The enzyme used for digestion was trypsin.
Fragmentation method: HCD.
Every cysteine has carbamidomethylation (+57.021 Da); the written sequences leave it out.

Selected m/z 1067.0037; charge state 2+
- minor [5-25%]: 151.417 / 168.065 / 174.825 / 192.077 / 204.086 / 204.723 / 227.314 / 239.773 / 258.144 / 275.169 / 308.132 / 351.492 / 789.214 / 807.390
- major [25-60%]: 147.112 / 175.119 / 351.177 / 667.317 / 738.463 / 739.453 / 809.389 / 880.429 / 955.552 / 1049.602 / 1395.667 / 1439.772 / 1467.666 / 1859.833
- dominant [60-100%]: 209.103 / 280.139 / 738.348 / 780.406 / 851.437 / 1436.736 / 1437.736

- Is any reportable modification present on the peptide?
  No reportable modification.

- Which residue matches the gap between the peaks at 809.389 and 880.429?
  Here the gap is 71.040, a match for alanine (A) with its residue mass of 71.037.

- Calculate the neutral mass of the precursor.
  It is 2131.993 Da, since (m/z − 1.00728) × 2 gives that value.

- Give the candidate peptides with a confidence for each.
  AHAASTQAAAATDDAPNFFQK 0.99

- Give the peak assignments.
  {"y(1)": 147.11, "b(2)": 209.10, "y(2)-NH3": 258.14, "y(2)": 275.17, "b(3)": 280.14, "b(4)": 351.18, "b(7)": 667.32, "b(8)": 738.35, "y(6)": 780.41, "b(9)": 809.39, "y(7)": 851.44, "b(10)": 880.43, "y(13)": 1395.67}

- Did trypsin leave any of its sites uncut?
  No, none.